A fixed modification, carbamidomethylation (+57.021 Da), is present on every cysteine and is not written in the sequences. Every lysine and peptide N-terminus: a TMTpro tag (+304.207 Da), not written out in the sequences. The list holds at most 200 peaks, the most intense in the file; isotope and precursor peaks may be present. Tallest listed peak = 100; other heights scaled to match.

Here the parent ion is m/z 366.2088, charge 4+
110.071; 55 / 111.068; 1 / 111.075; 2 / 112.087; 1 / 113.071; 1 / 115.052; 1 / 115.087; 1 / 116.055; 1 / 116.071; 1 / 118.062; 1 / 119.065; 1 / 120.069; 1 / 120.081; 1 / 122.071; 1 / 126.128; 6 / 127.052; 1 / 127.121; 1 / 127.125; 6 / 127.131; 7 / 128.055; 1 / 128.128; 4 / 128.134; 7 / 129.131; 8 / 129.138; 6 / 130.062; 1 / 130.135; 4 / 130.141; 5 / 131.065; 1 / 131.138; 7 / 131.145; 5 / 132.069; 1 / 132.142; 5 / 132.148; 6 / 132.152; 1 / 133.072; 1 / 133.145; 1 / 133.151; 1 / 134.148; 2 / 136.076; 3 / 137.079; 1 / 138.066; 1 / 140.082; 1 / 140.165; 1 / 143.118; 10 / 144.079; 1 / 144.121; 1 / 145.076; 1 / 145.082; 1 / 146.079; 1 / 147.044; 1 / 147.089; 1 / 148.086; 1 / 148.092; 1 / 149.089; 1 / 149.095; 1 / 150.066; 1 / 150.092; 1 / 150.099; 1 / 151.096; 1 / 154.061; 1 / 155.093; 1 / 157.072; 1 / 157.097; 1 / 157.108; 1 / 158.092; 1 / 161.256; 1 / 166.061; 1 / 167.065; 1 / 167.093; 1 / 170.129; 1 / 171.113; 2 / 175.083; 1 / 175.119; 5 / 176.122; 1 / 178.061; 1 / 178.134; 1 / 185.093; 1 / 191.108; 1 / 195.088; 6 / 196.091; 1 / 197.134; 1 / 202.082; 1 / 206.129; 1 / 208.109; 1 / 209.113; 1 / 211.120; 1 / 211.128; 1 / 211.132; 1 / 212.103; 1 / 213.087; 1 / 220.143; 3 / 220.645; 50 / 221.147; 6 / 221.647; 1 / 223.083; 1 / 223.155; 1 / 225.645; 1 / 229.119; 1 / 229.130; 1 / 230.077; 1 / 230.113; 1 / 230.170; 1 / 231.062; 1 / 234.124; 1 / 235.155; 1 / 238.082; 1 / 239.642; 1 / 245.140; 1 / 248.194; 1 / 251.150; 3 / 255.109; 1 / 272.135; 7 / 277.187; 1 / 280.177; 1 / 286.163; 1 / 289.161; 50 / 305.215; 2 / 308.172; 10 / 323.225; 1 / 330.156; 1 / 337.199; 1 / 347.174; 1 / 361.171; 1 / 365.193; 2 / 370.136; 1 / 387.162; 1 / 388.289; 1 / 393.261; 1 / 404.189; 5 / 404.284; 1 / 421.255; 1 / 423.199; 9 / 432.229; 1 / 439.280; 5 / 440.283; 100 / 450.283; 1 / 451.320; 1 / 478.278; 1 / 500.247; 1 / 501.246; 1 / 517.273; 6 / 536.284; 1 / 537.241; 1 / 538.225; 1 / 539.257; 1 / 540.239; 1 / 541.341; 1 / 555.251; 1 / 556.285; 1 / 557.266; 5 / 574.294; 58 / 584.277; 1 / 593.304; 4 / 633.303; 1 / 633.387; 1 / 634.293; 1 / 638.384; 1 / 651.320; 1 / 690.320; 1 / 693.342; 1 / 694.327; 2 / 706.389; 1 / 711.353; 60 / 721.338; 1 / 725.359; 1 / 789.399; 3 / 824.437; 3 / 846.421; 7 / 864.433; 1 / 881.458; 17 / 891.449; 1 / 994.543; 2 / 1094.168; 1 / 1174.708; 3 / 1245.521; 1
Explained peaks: [(110.07, "imm(H)"), (111.08, "imm(H) iso1"), (112.09, "imm(R-NH3)"), (126.13, "reporter ion"), (127.12, "reporter ion"), (127.13, "reporter ion"), (127.13, "reporter ion"), (128.13, "reporter ion"), (128.13, "reporter ion"), (129.13, "reporter ion"), (129.14, "reporter ion"), (130.14, "reporter ion"), (130.14, "reporter ion"), (131.14, "reporter ion"), (131.15, "reporter ion"), (132.14, "reporter ion"), (132.15, "reporter ion"), (132.15, "reporter ion"), (133.15, "reporter ion"), (133.15, "reporter ion"), (134.15, "reporter ion"), (136.08, "imm(Y)"), (137.08, "imm(Y) iso1"), (143.12, "LG-CO internal"), (144.12, "LG-CO internal iso1"), (157.11, "y1-H2O+"), (158.09, "y1-NH3+"), (167.09, "HG-CO internal"), (171.11, "LG internal"), (175.12, "y1+"), (176.12, "y1+ iso1"), (195.09, "HG internal"), (196.09, "HG internal iso1"), (202.08, "DN-CO internal"), (223.16, "LH-CO internal"), (229.12, "LD internal"), (230.08, "DN internal"), (251.15, "LH internal"), (272.14, "y2-NH3+"), (289.16, "y2+"), (305.22, "tag ion"), (308.17, "GLH internal"), (347.17, "y6-H2O++"), (365.19, "GLHG internal"), (387.16, "y3-NH3+"), (404.19, "y3+"), (421.26, "LGLH internal"), (423.20, "HGLD internal"), (432.23, "y8-H2O++"), (440.28, "a1+"), (500.25, "y4-NH3+"), (517.27, "y4+"), (556.29, "y5-H2O+"), (557.27, "y5-NH3+"), (574.29, "y5+"), (638.38, "b3+"), (693.34, "y6-H2O+"), (694.33, "y6-NH3+"), (711.35, "y6+"), (824.44, "y7+"), (864.43, "y8-NH3+"), (881.46, "y8+"), (994.54, "y9+")]
Best hit: YLGLHGLDNR (confidence 99%)
Modifications: only the fixed ones
Elemental formula: C59[13C]7H105N17[15N]2O18
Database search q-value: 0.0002
Species: Rattus norvegicus
Precursor neutral mass: 1460.806 Da

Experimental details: The analysed material came from Rattus norvegicus. Recorded for this sample: material: hippocampus; time: young adult (8 weeks old at start); tmt mix: ethanol gavage and water gavage rats; fraction: 12. Proteolytic enzyme: trypsin. Spectrometer: Q Exactive HF.